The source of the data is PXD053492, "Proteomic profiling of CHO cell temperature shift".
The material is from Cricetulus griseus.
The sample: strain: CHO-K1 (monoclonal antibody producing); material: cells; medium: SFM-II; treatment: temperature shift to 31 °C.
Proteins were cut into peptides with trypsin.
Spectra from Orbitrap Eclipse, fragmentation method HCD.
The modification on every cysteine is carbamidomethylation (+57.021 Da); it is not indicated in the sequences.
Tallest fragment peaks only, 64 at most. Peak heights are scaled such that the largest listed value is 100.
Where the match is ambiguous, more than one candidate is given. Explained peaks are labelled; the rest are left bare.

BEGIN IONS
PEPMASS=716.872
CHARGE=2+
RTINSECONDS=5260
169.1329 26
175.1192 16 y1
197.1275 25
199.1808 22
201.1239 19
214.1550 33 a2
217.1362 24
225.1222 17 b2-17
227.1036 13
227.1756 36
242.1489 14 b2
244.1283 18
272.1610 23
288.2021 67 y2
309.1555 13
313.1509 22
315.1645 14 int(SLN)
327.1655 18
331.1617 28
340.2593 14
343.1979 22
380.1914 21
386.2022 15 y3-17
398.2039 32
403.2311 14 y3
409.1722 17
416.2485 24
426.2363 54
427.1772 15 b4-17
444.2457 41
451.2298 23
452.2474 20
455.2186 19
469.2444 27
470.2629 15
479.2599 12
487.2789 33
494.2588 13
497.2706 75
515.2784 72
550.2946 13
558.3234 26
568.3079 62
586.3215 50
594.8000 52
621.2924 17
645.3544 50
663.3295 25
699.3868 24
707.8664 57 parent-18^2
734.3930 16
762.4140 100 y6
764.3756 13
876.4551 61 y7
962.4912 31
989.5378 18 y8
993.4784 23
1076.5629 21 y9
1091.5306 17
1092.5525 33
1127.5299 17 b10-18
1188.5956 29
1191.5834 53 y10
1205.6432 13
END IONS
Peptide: QLDSLNPYVDIR (99%)
PTMs: none
Elemental formula: C63H101N17O21